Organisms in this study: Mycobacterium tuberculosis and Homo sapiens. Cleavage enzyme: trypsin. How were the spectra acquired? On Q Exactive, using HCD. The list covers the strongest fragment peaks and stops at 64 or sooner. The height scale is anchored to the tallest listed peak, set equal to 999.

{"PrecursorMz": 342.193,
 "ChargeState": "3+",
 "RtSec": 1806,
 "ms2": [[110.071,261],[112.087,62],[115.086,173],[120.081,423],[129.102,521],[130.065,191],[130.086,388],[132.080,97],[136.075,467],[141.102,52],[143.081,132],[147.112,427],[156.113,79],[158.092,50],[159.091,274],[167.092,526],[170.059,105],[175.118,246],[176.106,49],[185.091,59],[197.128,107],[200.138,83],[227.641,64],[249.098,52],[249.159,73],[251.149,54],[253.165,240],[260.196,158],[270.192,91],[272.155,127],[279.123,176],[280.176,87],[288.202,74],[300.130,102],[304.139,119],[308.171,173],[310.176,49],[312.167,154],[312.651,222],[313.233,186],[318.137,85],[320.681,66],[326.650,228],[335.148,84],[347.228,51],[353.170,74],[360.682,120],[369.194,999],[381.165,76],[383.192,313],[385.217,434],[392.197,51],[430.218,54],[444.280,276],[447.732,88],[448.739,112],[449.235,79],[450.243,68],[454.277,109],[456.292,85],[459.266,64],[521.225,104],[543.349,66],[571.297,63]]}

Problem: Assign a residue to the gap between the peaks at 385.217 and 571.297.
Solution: The separation is 186.080, consistent with tryptophan (W) at residue mass 186.079.

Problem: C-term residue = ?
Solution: Lysine, written K.

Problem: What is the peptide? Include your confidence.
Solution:
- IRDWH(cam)LK (0.90)

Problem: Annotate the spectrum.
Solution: 110.07 H immonium; 112.09 R-NH3 immonium; 129.10 y1-H2O+; 130.09 y1-NH3+; 147.11 y1+; 159.09 W immonium; 227.64 y3++; 253.17 b2-NH3+; 260.20 y2+; 270.19 b2+; 312.17 y4-NH3++; 320.68 y4++; 383.19 b5++; 385.22 b3+; 447.73 y6-NH3++; 454.28 y3+; 571.30 b4+

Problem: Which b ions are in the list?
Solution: b2, b3, b4 and b5.

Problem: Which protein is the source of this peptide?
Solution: Keratin, type I cytoskeletal 13 (KRT13, P13646, Homo sapiens), residues 136 to 142.

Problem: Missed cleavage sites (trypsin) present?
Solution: Cleavage was missed after R2, for a total of 1.

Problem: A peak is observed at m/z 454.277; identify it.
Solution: m/z 454.277 is due to y3+, that is, the last 3 residues (HLK), charge 1+.